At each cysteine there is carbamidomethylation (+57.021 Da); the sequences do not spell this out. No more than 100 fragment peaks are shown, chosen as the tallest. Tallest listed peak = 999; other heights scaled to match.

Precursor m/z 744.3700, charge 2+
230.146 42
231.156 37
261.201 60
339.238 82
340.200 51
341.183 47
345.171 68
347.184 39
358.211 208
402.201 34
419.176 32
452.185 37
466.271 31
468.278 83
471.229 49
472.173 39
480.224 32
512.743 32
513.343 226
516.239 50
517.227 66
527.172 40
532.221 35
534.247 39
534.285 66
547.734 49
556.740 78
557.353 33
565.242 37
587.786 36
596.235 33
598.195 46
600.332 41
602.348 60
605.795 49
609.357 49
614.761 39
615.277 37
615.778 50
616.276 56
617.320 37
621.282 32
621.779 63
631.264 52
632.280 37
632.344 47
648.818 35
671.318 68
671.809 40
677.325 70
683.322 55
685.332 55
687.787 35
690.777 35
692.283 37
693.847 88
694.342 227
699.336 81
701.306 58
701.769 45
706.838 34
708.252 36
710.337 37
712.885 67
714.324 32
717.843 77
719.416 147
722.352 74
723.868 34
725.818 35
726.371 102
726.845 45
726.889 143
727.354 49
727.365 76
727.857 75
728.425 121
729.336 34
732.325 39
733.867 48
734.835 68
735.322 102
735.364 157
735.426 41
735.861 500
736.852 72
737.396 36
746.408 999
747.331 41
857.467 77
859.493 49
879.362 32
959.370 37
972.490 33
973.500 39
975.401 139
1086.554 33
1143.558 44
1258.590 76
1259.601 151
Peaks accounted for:
  513.343 y5
  728.425 y7 +TN
  857.467 y8 +E
  972.490 y9 +D
  1086.554 y10 +N
  1143.558 y11 +G
  1258.590 y12 +D
  693.847 y13 2+ +K
  230.146 b2 +TK
  345.171 b3 +D
  402.201 b4 +G
  516.239 b5 +N
  631.264 b6 +D
  975.401 b9 +ETN
  565.242 b11 2+ +PG
  671.318 b13 2+ +VL
  621.282 y12-NH3 2+
  685.332 y13-NH3 2+
  735.364 parent-H2O 2+
  735.861 parent-NH3 2+
  973.500 y9 isotope
Assignment: TKDGNDETNPGVLK
Confidence: 99%
Mods: none | Theoretical neutral mass: 1486.7264 Da | Error: -0.6 ppm | Share of listed intensity explained: 26% | Backbone bonds with an ion: 10 of 13 | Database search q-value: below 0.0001 | Measured neutral mass: 1486.725 Da

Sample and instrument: Species of origin: Flavobacterium sp. F52. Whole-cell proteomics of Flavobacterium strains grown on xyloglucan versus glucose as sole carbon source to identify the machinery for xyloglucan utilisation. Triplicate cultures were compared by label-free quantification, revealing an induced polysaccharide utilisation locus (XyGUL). The sample: strain: DSM2064 (UW101); material: whole cells; medium: minimal A medium with xyloglucan. Proteins were subjected to digestion with trypsin. The measurements were made on Orbitrap Fusion.